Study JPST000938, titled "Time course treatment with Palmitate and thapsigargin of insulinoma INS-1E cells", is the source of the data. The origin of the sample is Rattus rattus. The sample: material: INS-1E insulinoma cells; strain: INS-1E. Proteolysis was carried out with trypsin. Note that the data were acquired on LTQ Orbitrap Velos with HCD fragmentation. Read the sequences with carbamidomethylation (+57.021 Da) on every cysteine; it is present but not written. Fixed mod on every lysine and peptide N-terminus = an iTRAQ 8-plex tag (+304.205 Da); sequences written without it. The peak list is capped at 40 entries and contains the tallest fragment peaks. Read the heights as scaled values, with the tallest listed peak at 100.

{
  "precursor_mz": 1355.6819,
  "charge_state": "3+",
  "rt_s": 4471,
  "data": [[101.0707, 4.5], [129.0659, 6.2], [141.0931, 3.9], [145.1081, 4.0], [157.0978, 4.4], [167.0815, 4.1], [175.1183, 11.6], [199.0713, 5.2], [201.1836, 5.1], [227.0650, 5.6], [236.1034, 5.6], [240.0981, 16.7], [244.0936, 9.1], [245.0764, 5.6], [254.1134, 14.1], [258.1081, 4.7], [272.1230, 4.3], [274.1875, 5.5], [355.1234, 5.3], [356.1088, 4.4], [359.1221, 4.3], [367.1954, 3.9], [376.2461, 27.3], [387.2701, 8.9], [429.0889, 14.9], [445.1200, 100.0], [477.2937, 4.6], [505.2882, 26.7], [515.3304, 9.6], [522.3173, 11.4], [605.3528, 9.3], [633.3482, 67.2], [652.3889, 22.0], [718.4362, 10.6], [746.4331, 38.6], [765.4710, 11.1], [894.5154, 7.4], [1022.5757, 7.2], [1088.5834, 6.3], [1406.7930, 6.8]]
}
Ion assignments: 175.12 -> y1; 274.19 -> y2; 387.27 -> y3; 515.33 -> y4; 652.39 -> y5; 765.47 -> y6; 894.52 -> y7; 1022.58 -> y8; 1406.79 -> y12; 376.25 -> b1; 505.29 -> b2; 633.35 -> b3; 746.43 -> b4; 1088.58 -> b8; 477.29 -> a2; 605.35 -> a3; 718.44 -> a4; 227.07 -> int ED-H2O; 240.10 -> int EQ-H2O; 244.09 -> int DQ; 245.08 -> int ED; 254.11 -> int PSS-H2O; 258.11 -> int EQ; 272.12 -> int PSS; 359.12 -> int DQD; 101.07 -> immonium Q
Leading candidate: AEQLPSSALQGSEQQEDQDEALPSSIQELHQLVR, high
Modified residues: only the fixed ones | Explained intensity: 66% | Cleavages seen: 14 of 33 | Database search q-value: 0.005